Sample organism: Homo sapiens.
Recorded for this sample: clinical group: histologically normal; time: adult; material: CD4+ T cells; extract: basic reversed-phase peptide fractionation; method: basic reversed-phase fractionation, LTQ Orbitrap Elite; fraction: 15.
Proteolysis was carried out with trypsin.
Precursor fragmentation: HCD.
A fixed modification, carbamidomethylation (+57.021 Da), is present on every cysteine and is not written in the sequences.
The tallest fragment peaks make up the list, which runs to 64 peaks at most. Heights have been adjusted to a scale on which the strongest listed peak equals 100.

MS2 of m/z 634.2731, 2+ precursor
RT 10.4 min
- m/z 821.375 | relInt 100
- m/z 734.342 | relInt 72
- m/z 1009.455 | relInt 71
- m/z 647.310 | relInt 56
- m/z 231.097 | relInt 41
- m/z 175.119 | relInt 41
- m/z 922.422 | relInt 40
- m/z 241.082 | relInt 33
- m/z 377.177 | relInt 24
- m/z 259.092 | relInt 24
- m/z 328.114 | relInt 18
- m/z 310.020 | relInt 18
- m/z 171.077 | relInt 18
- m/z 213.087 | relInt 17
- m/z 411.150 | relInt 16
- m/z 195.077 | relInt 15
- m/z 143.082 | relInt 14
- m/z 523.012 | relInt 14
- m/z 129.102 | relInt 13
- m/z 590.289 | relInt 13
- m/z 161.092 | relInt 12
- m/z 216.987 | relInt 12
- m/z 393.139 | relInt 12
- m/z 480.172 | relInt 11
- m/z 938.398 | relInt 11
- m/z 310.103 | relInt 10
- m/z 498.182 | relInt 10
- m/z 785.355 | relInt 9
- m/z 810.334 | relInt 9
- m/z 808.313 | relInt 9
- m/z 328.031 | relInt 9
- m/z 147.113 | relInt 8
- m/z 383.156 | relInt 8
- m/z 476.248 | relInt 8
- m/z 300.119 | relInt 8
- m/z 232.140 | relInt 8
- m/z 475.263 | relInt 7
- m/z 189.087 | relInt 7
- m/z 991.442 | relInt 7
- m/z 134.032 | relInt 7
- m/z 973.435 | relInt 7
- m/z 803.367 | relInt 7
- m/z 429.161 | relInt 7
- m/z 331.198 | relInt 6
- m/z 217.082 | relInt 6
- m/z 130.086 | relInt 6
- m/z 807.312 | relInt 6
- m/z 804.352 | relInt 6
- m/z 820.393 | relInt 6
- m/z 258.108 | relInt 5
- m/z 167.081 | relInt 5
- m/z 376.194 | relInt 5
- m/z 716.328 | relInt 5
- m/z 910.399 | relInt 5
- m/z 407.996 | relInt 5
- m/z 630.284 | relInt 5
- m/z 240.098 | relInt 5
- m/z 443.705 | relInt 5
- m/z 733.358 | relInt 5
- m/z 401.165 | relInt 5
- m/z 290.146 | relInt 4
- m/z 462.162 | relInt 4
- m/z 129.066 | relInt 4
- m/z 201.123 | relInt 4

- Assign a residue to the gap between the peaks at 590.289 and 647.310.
  The observed gap, 57.021, agrees with the residue mass of glycine (G), 57.021.

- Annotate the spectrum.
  {"y1": 175.119, "y2": 290.146, "y3": 377.177, "y4": 476.248, "y5": 590.289, "y6": 647.310, "y7": 734.342, "y8": 821.375, "y9": 922.422, "y10": 1009.455, "b2": 259.092, "y6-NH3": 630.284, "y7-H2O": 716.328, "y8-H2O": 803.367, "y8-NH3": 804.352, "y10-H2O": 991.442, "b2-H2O": 241.082, "b3-H2O": 328.114, "b4-H2O": 429.161, "a2": 231.097, "int(ST-CO)": 161.092, "int(ST-H2O)": 171.077, "int(ST)": 189.087, "int(ES)": 217.082}

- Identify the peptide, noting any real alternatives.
  EESTSSGNVSN(deam)R
Chance of being right: 0.98
Alternative assignments: none

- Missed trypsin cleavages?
  Zero missed sites.